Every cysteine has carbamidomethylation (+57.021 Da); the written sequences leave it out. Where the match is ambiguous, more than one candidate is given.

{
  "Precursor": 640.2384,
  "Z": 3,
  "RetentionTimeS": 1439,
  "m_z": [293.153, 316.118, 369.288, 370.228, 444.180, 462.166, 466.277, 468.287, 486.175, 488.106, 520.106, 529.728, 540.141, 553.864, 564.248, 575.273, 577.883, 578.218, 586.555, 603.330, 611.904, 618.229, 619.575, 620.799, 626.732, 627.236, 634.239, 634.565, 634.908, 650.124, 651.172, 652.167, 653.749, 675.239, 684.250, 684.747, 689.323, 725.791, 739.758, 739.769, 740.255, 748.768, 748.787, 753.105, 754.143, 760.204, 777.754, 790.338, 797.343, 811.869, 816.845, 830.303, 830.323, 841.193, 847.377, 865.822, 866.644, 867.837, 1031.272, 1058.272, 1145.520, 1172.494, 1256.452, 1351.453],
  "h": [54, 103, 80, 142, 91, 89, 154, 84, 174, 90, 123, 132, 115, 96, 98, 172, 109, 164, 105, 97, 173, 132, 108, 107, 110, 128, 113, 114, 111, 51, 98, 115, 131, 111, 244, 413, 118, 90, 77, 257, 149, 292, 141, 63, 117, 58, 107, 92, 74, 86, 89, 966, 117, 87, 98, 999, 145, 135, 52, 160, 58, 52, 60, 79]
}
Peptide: STAYEDYY[Phospho]Y[Phospho]HPPPR
Assignment confidence: 0.65
Next best: STAYEDY[Phospho]Y[Phospho]YHPPPR, 0.15; STAYEDY[Phospho]YY[Phospho]HPPPR, 0.15
The site of the modification is ambiguous.
Observed mass: 1917.693 Da
Marked peaks for the leading candidate: {"466.277": "y4+", "603.330": "y5+ +H", "626.732": "y8++ +YY[Phospho]Y[Phospho]", "684.250": "y9++ +D", "748.768": "y10++ +E", "830.303": "y11++ +Y", "865.822": "y12++ +A", "830.323": "b7+", "618.229": "y8-NH3++", "675.239": "y9-H2O++", "739.758": "y10-H2O++", "740.255": "y10-NH3++", "634.239": "parent-H2O+++", "634.565": "parent-NH3+++", "651.172": "EDYY[Phospho] internal", "627.236": "y8++ isotope"}

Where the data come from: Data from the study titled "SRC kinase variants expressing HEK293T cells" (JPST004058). The sample originates from Homo sapiens. Conditions of this sample: strain: HEK293T; material: cell lysate; extract: TiO2 phosphopeptide enrichment. Proteins were proteolysed with trypsin.